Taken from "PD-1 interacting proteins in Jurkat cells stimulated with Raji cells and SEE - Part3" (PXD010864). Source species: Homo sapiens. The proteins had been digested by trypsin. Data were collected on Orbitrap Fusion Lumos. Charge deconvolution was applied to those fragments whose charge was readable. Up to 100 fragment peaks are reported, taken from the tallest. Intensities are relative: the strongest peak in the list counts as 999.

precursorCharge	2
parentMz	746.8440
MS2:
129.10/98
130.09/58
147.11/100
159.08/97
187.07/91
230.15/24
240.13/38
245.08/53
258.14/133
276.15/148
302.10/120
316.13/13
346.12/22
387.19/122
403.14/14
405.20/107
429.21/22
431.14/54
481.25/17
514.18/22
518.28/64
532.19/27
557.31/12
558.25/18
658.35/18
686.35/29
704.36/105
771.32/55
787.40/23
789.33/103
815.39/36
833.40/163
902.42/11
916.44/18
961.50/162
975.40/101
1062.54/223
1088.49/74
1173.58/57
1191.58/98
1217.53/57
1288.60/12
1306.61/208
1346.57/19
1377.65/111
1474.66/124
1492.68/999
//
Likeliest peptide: DADETKEWIEEK (0.99)
Mods: none
Formula: C64H97N15O26
Theoretical neutral mass: 1491.6729 Da
Intensity explained: 95%
Cleavages seen: 11 of 11
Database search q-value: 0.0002
Species: Homo sapiens
Residues the ladder does not order: none
Peaks accounted for: y1-H2O (129.10) | y1-NH3 (130.09) | y1 (147.11) | a2 (159.08) | b2 (187.07) | int(TK) (230.15) | int(DE) (245.08) | y2-H2O (258.14) | y2 (276.15) | b3 (302.10) | int(EW) (316.13) | int(DET) (346.12) | y3-H2O (387.19) | a4 (403.14) | y3 (405.20) | int(EWI) (429.21) | b4 (431.14) | y7^2 (481.25) | b5-H2O (514.18) | y4 (518.28) | b5 (532.19) | int(KEWI) (557.31) | int(EWIE) (558.25) | y5-H2O (686.35) | y5 (704.36) | b7-H2O (771.32) | b7 (789.33) | y6-H2O (815.39) | y6 (833.40) | y7 (961.50) | b8 (975.40) | y8 (1062.54) | b9 (1088.49) | y9-H2O (1173.58) | y9 (1191.58) | b10 (1217.53) | y10-H2O (1288.60) | y10 (1306.61) | b11 (1346.57) | y11 (1377.65) | p (1492.68)